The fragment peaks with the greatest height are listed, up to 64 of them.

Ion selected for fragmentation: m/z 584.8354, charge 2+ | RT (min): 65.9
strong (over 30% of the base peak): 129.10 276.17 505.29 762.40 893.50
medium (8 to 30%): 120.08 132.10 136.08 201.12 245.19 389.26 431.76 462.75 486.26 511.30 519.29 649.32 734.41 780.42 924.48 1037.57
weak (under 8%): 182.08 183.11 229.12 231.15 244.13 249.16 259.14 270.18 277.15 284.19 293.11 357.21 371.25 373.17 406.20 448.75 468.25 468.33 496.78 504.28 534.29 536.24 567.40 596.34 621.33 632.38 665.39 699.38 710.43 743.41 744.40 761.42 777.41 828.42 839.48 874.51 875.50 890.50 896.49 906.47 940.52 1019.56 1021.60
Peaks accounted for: 132.10 is y1 +L | 245.19 is y2 +L | 665.39 is y5 +KEY | 780.42 is y6 +D | 893.50 is y7 +I | 1021.60 is y8 +K | 511.30 is y8^2 | 276.17 is b2 +FK | 389.26 is b3 +I | 504.28 is b4 +D | 632.38 is b5 +K | 761.42 is b6 +E | 924.48 is b7 +Y | 462.75 is b7^2 | 1037.57 is b8 +L | 519.29 is b8^2 | 762.40 is y6-H2O | 875.50 is y7-H2O | 259.14 is b2-NH3 | 371.25 is b3-H2O | 244.13 is b4-NH3^2 | 743.41 is b6-H2O | 744.40 is b6-NH3 | 906.47 is b7-H2O | 1019.56 is b8-H2O | 896.49 is a7 | 201.12 is internal ID-CO | 229.12 is internal ID | 249.16 is internal YL-CO | 277.15 is internal YL | 293.11 is internal EY | 357.21 is internal KID | 373.17 is internal DKE | 406.20 is internal EYL | 486.26 is internal IDKE | 534.29 is internal KEYL | 536.24 is internal DKEY | 120.08 is immonium F | 136.08 is immonium Y
Best match: FKIDKEYLL
Match confidence: very strong
Alternative assignments: n/a
Mods: none
Precursor error: +2.0 ppm
Share of listed intensity explained: 60%
Cleavages seen: 8 of 8
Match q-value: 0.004
Protein's organism: Homo sapiens
Observed mass: 1167.656 Da

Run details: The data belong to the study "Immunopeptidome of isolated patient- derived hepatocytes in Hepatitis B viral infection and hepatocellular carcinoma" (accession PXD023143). The sample analysed here came from Homo sapiens. Experimental condition: extract: HLA-I bound peptides (immunoprecipitation). Keep in mind that nobody digested this sample with a protease before measuring it. Instrument: Orbitrap Fusion Lumos; fragmentation: HCD.